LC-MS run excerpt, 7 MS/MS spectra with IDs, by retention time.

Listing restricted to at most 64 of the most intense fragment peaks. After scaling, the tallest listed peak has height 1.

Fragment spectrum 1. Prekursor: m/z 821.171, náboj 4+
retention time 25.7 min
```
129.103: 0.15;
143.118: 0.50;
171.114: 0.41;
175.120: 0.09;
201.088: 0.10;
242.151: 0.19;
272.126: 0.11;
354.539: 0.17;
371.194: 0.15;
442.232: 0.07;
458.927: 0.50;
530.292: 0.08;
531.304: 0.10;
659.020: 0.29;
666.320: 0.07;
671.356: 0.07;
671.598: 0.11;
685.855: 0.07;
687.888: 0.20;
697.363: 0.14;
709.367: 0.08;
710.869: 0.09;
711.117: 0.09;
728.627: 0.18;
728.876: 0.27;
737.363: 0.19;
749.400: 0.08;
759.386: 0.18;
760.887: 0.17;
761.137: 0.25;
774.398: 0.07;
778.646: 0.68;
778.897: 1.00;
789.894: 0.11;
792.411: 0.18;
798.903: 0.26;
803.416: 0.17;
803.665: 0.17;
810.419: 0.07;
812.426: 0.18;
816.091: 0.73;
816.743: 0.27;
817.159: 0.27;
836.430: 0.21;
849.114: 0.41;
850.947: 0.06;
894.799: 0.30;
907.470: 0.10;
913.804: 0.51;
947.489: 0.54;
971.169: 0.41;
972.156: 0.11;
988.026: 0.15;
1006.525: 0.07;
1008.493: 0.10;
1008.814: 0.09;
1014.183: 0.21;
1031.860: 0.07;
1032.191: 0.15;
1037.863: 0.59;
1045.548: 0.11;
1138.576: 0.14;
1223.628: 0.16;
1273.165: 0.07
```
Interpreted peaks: 175.120 = y1 +R | 749.400 = y7 | 531.304 = y9++ +RR | 354.539 = y9+++ | 687.888 = y12++ +ALE | 458.927 = y12+++ | 530.292 = y14+++ +VD | 988.026 = y18++ | 659.020 = y18+++ | 1045.548 = y19++ +D | 697.363 = y19+++ | 1138.576 = y21++ +AD | 759.386 = y21+++ | 792.411 = y22+++ +V | 1223.628 = y23++ +A | 816.091 = y23+++ | 1273.165 = y24++ +V | 849.114 = y24+++ | 894.799 = y25+++ +H | 913.804 = y26+++ +G | 947.489 = y27+++ +T | 971.169 = y28+++ +A | 1014.183 = y29+++ +E | 760.887 = y29++++ | 1037.863 = y30+++ +A | 778.646 = y30++++ | 803.416 = y31++++ +V | 171.114 = b2 +AV | 242.151 = b3 +A | 371.194 = b4 +E | 442.232 = b5 +A | 737.363 = b8 +TGH | 836.430 = b9 +V | 907.470 = b10 +A | 850.947 = y15-NH3++ | 143.118 = a2 | 709.367 = a8 | 201.088 = int AE | 272.126 = int AEA | 761.137 = y29++++ isotope | 778.897 = y30++++ isotope | 803.665 = y31++++ isotope
Candidate: AVAEATGHVAVADDSGLEVDALERRPGVYSAR (prob. 99%)

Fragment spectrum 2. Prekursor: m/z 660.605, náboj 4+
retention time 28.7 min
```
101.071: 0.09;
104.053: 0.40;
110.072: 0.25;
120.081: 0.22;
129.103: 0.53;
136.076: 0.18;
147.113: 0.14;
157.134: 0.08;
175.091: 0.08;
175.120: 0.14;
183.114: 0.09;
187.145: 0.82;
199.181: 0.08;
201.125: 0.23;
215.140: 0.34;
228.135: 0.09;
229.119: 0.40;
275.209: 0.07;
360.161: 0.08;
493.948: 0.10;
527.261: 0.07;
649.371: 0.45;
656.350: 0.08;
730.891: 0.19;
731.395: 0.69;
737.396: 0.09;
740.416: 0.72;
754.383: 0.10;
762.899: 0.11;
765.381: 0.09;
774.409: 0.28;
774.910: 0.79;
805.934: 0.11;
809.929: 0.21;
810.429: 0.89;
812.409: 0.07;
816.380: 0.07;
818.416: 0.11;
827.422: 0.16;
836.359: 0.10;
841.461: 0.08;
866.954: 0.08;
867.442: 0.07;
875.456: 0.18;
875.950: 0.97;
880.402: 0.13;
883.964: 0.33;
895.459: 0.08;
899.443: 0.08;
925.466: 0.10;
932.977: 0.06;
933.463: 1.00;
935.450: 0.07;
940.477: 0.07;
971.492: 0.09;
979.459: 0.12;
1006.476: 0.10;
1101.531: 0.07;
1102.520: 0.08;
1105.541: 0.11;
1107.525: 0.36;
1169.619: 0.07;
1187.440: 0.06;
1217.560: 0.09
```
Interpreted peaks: 147.113 = y1 +K | 810.429 = y7 | 925.466 = y8 +D | 895.459 = y15++ | 527.261 = b4 | 737.396 = b6 +PI | 129.103 = y1-H2O | 818.416 = y14-NH3++ | 1169.619 = y20-NH3++ | 656.350 = precursor-NH3++++ | 110.072 = imm. H | 120.081 = imm. F | 136.076 = imm. Y
Candidate: HFELPIIHEEVEKIDTSSKPYK (prob. 90%)

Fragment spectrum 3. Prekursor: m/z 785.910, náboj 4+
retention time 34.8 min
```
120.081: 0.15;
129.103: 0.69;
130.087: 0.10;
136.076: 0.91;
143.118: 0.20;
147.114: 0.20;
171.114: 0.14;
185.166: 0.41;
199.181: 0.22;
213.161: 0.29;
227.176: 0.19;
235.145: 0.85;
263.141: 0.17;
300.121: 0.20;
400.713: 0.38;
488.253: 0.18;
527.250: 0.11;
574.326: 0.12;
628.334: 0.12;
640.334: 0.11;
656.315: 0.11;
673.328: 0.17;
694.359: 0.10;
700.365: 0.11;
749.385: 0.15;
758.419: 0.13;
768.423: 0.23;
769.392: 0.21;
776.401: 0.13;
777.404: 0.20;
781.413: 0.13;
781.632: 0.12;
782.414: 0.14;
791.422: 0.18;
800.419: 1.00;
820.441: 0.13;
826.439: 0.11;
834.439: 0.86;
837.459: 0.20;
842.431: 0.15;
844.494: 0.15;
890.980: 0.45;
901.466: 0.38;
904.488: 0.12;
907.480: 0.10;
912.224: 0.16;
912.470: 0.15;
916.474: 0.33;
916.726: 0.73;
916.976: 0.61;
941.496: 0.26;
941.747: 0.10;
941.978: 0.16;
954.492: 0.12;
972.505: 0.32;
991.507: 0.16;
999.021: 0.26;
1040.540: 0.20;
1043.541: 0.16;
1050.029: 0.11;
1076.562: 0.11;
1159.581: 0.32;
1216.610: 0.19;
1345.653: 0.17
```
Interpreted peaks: 147.114 = y1 +K | 574.326 = y5 | 800.419 = y7 +PE | 400.713 = y7++ | 901.466 = y8 +T | 972.505 = y9 +A | 1043.541 = y10 +A | 213.161 = b2 +LV | 842.431 = b7 | 749.385 = b13++ | 834.439 = b15++ +AV | 890.980 = b16++ +L | 941.496 = b17++ +T | 999.021 = b18++ +D | 129.103 = y1-H2O | 130.087 = y1-NH3 | 782.414 = y7-H2O | 954.492 = y9-H2O | 1040.540 = b19-H2O++ | 185.166 = a2 | 781.413 = precursor-H2O++++
Candidate: LVEQEKDAREALDAVLTDTAATPEAVEQK (prob. 90%)

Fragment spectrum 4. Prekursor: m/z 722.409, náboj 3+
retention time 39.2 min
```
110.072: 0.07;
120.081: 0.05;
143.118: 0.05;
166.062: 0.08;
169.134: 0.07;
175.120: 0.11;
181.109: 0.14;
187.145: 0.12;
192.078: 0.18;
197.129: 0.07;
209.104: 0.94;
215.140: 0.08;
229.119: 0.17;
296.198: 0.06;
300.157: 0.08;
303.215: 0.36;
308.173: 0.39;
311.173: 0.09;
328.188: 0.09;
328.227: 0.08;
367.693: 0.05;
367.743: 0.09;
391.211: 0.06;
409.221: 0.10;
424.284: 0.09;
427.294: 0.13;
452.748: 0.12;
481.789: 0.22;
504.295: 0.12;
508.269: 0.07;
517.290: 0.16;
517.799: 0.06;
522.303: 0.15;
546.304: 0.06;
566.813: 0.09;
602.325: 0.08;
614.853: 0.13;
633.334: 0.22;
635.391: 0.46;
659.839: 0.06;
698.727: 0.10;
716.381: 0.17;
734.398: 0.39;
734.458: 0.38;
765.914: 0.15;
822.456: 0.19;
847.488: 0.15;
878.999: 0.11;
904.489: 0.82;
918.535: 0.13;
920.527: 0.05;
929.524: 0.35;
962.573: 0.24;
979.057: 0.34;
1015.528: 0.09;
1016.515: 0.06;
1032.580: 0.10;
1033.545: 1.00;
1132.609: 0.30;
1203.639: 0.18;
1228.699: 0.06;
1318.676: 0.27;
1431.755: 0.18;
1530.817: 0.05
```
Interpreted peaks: 175.120 = y1 +R | 303.215 = y2 +K | 546.304 = y4 +QD | 633.334 = y5 +S | 367.693 = y6++ +T | 904.489 = y8 +GI | 452.748 = y8++ | 1132.609 = y10 +VE | 1203.639 = y11 +A | 602.325 = y11++ | 1318.676 = y12 +D | 659.839 = y12++ | 1431.755 = y13 +L | 716.381 = y13++ | 1530.817 = y14 +V | 765.914 = y14++ | 822.456 = y15++ +L | 878.999 = y16++ +L | 929.524 = y17++ +T | 979.057 = y18++ +V | 698.727 = y19+++ +H | 209.104 = b2 +AH | 308.173 = b3 +V | 409.221 = b4 +T | 522.303 = b5 +L | 635.391 = b6 +L | 734.458 = b7 +V | 962.573 = b9 +LD | 481.789 = b9++ | 1015.528 = y9-H2O | 1016.515 = y9-NH3 | 508.269 = y9-H2O++ | 391.211 = b4-H2O | 504.295 = b5-H2O | 181.109 = a2 | 187.145 = int TL-CO | 197.129 = int TL-H2O | 215.140 = int TL | 229.119 = int LD | 300.157 = int LDA | 328.188 = int VLD | 328.227 = int TLL | 427.294 = int VTLL | 110.072 = imm. H
Candidate: AHVTLLVLDAVEGITSQDKR (prob. 99%)

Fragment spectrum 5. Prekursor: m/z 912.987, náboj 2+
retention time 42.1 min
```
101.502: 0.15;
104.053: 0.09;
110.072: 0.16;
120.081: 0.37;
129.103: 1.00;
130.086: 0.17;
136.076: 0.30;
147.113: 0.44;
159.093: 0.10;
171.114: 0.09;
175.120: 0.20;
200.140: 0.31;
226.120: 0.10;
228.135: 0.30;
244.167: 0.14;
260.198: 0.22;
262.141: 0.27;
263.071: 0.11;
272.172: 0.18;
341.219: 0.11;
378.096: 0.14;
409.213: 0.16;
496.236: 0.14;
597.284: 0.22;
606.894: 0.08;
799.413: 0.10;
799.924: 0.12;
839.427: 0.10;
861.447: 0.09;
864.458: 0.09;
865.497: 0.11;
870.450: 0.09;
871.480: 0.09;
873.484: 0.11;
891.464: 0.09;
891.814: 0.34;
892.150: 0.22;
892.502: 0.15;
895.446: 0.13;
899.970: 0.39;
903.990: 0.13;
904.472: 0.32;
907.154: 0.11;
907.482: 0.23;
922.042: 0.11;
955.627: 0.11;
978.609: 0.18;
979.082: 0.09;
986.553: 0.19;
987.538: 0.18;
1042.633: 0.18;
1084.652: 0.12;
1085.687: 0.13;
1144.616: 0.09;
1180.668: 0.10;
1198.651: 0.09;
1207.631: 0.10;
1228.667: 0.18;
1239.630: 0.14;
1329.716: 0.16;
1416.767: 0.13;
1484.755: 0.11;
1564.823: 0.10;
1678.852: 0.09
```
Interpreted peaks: 147.113 = y1 +K | 262.141 = y2 +D | 409.213 = y3 +F | 496.236 = y4 +S | 597.284 = y5 +T | 839.427 = y7 +LE | 1484.755 = y13 | 799.413 = y14++ +L | 228.135 = b2 +NL | 341.219 = b3 +L | 986.553 = b9 | 1228.667 = b11 +LE | 1329.716 = b12 +T | 1416.767 = b13 +S | 1678.852 = b15 +FD | 129.103 = y1-H2O | 130.086 = y1-NH3 | 200.140 = a2 | 903.990 = precursor-H2O++ | 904.472 = precursor-NH3++ | 120.081 = imm. F
Candidate: NLLGLFRGDLETSFDK (prob. 99%)

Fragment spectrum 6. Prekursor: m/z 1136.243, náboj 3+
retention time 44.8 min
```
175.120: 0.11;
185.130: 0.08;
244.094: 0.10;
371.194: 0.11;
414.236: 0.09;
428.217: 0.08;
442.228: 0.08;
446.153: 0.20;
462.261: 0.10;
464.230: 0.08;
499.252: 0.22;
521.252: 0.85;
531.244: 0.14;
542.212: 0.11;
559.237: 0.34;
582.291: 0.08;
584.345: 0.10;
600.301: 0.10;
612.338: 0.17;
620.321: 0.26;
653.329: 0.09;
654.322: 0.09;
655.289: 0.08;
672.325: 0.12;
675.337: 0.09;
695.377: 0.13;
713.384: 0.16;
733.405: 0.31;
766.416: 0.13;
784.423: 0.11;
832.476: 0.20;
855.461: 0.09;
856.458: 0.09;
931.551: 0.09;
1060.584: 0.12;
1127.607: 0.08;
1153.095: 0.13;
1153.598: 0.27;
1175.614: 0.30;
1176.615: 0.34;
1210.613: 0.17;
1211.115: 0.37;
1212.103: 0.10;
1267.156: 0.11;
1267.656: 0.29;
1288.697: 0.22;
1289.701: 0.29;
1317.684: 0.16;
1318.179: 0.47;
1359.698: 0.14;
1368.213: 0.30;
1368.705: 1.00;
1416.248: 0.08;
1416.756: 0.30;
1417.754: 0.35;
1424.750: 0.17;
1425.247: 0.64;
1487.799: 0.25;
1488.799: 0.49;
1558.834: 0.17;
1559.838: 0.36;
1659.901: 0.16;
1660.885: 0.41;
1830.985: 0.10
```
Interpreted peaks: 175.120 = y1 +R | 462.261 = y3 +MR | 675.337 = y11++ | 1153.095 = y20++ | 1210.613 = y21++ +D | 1267.156 = y22++ +L | 1317.684 = y23++ +T | 1368.213 = y24++ +T | 1424.750 = y25++ +L | 446.153 = b4 | 559.237 = b5 +L | 672.325 = b6 +L | 1359.698 = y24-NH3++ | 1416.248 = y25-NH3++ | 542.212 = b5-NH3 | 654.322 = b6-H2O | 655.289 = b6-NH3 | 531.244 = a5 | 1153.598 = y20++ isotope | 1211.115 = y21++ isotope | 1267.656 = y22++ isotope | 1318.179 = y23++ isotope
Candidate: SDENLLTTLDTYLASGIHIGTQQKTEDMRR (prob. 90%)
Looks chimeric with: ALADAGLTAAQIDEVVLVGGMTR, charge 2, m/z 1136.11; its peaks: 185.130 = b2 | 371.194 = b4 | 464.230 = y4 | 499.252 = b6 | 521.252 = y5 | 612.338 = b7 | 620.321 = y6 | 713.384 = b8 | 733.405 = y7 | 784.423 = b9 | 832.476 = y8 | 855.461 = b10 | 931.551 = y9 | 1060.584 = y10 | 1175.614 = y11 | 1288.697 = y12 | 1416.756 = y13 | 1487.799 = y14 | 1558.834 = y15

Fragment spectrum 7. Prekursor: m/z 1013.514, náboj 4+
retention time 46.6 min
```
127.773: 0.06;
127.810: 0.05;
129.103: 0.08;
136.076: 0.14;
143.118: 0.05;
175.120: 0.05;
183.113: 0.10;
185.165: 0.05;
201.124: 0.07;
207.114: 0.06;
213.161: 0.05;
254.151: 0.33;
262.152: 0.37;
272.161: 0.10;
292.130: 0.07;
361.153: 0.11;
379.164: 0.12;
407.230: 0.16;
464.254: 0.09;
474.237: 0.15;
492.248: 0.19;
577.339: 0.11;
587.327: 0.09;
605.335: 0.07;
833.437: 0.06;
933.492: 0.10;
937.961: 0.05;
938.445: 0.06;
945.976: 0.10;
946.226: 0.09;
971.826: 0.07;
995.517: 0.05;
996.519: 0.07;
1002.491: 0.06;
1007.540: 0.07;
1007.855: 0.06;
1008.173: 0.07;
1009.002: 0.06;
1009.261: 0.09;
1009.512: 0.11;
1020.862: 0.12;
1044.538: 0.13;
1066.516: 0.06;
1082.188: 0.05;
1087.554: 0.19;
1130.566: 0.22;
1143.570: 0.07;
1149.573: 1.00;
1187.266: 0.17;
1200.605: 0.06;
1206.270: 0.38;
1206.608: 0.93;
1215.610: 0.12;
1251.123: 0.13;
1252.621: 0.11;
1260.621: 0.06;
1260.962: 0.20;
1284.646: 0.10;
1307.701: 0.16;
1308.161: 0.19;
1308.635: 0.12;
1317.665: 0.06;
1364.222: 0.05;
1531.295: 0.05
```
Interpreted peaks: 175.120 = y1 +R | 262.152 = y2 +S | 833.437 = y7 | 1066.516 = y19++ | 1130.566 = y20++ +K | 1215.610 = y22++ +GL | 1251.123 = y23++ +A | 1364.222 = y25++ +II | 933.492 = y26+++ +A | 971.826 = y27+++ +D | 1020.862 = y28+++ +F | 1044.538 = y29+++ +A | 1087.554 = y30+++ +E | 1149.573 = y32+++ +GE | 1187.266 = y33+++ +I | 1206.270 = y34+++ +G | 1260.621 = y35+++ +Y | 201.124 = b2 +LS | 272.161 = b3 +A | 492.248 = b5 +YG | 605.335 = b6 +I | 1143.570 = y10-H2O | 1206.608 = y22-H2O++ | 183.113 = b2-H2O | 254.151 = b3-H2O | 474.237 = b5-H2O | 587.327 = b6-H2O | 464.254 = a5 | 577.339 = a6 | 1009.002 = precursor-H2O++++ | 1009.261 = precursor-NH3++++ | 292.130 = int AYG | 379.164 = int SAYG | 136.076 = imm. Y | 1009.512 = precursor-NH3++++ isotope | 1260.962 = y35+++ isotope
Candidate: LSAYGIGEEAFDAIIAGLKEKGHTAMSERGDLTLEDSR (prob. 90%)

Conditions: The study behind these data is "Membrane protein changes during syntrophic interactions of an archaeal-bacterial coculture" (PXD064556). The study covers Nitratidesulfovibrio vulgaris str. Hildenborough and Methanococcus maripaludis S2. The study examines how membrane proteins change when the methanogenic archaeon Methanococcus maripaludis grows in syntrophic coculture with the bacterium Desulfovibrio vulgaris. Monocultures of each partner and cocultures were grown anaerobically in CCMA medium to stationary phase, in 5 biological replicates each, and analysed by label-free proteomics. Conditions of this sample: material: whole cells; medium: CCMA medium, anaerobic, 37 °C; time: stationary phase. Enzyme: trypsin. Data were collected with HCD fragmentation on Orbitrap Exploris 480.